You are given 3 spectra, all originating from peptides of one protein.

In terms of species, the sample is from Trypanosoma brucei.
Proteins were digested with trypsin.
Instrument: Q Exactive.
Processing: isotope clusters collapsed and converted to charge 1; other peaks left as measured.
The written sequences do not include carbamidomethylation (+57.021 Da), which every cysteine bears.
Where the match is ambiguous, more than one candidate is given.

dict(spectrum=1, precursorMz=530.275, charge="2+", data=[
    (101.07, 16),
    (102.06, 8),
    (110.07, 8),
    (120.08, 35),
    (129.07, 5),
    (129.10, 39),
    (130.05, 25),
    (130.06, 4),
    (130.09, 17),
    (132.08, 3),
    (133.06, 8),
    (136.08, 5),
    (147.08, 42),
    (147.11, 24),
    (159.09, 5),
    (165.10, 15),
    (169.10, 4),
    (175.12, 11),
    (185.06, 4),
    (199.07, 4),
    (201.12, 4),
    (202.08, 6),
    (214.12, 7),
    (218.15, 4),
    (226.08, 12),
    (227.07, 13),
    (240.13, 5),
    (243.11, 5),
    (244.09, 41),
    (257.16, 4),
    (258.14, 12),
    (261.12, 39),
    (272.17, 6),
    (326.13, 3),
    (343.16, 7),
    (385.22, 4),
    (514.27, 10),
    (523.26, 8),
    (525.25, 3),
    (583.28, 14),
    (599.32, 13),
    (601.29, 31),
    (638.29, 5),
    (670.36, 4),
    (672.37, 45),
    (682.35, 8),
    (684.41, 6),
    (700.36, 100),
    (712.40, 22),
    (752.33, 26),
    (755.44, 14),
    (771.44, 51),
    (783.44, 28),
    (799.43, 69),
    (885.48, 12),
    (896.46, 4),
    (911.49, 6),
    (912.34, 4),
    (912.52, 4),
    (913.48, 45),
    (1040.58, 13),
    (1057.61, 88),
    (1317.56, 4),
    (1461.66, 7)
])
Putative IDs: {"RVEESVVNQ": 0.99}
Matched peaks: 700.36 [b6+], 799.43 [b7+], 771.44 [a7+], 672.37 [a6+], 913.48 [b8+], 147.08 [y1+], 244.09 [y2-NH3+], 261.12 [y2+], 601.29 [b5+], 130.05 [y1-NH3+], 101.07 [imm(Q)], 583.28 [b5-H2O+], 885.48 [a8+], 514.27 [b4+], 102.06 [imm(E)], 682.35 [b6-H2O+], 343.16 [y3-NH3+], 243.11 [y2-H2O+], 129.07 [y1-H2O+], 385.22 [b3+]

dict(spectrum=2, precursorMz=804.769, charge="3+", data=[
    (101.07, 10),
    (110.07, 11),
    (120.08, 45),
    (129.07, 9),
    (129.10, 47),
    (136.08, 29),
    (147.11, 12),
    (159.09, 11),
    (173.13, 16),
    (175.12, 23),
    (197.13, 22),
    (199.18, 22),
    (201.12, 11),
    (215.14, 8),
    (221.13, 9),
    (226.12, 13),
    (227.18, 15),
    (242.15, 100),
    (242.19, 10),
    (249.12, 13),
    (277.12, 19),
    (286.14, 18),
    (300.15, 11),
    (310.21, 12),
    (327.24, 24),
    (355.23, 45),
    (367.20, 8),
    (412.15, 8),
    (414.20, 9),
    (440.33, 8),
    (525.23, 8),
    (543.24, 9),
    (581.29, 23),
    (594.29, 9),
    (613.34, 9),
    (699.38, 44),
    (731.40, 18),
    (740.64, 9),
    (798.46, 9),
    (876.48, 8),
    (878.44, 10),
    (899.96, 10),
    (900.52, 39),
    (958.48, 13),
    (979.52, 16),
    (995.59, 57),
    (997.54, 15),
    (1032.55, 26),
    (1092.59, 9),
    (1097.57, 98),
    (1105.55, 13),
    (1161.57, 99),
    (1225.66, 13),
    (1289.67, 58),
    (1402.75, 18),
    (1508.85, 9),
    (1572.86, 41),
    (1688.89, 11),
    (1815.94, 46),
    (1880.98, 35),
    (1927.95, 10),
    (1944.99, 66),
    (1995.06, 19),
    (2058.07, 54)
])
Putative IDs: {"GALLLEQDGIIKPWM(ox)GGEISLR": 0.99}
Matched peaks: 242.15 [b3+], 1161.57 [y10+], 1097.57 [y10-CH4SO+], 1944.99 [y17+], 1289.67 [y11+], 2058.07 [y18+], 1815.94 [y16+], 355.23 [b4+], 1572.86 [y14+], 1880.98 [y17-CH4SO+], 327.24 [a4+], 175.12 [y1+], 581.29 [y10++], 199.18 [internal LL-CO], 286.14 [internal DGI], 1402.75 [y12+], 731.40 [y7+], 173.13 [internal IS-CO], 227.18 [internal LL], 159.09 [imm(W)], 300.15 [internal GEI], 201.12 [internal IS], 1927.95 [y17-NH3+], 899.96 [y16-NH3++], 101.07 [a2+], 242.19 [internal IK], 878.44 [y8+], 1508.85 [y14-CH4SO+], 129.07 [b2+], 414.20 [internal QDGI]

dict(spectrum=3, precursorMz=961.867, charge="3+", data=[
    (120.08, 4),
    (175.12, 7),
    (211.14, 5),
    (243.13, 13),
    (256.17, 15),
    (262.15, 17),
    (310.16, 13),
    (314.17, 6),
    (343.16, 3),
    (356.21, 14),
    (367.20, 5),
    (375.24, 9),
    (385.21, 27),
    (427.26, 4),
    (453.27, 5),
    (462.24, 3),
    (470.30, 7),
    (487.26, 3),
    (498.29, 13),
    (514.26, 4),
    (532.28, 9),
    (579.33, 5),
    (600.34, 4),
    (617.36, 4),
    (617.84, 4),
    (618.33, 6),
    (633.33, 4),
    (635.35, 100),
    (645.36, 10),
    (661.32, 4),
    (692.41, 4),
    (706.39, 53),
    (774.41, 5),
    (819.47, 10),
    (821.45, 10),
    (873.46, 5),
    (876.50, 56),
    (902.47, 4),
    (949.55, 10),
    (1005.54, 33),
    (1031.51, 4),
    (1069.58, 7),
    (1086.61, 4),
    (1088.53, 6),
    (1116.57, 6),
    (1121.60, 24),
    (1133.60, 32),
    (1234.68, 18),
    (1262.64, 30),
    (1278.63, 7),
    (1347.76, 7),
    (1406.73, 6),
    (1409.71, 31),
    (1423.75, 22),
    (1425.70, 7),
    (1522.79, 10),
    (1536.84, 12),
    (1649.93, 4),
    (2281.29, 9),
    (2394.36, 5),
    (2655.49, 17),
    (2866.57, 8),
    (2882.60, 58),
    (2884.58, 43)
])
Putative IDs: {"LDNFINRPVK(bio)LIIGDKEIFGISR": 0.90}
Matched peaks: 1121.60 [y10+], 1423.75 [b10+], 1234.68 [y11+], 262.15 [y2+], 2655.49 [y21+], 1536.84 [b11+], 949.55 [y8+], 821.45 [y7+], 375.24 [y3+], 2281.29 [y18+], 1347.76 [y12+], 1069.58 [b9+], 1406.73 [b10-NH3+], 873.46 [b7+], 579.33 [y5+], 2394.36 [y19+], 120.08 [imm(F)], 692.41 [y6+], 617.84 [y11++], 1649.93 [b12+], 343.16 [b3+]

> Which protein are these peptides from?
Bifunctional ligase/repressor BirA (birA, P06709, Escherichia coli).

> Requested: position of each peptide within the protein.
RVEESVVNQ (213-221), LDNFINRPVKLIIGDKEIFGISR (268-290), GALLLEQDGIIKPWMGGEISLR (296-317).

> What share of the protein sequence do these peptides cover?
The sequence coverage is 54 of 321 residues, equal to 17%.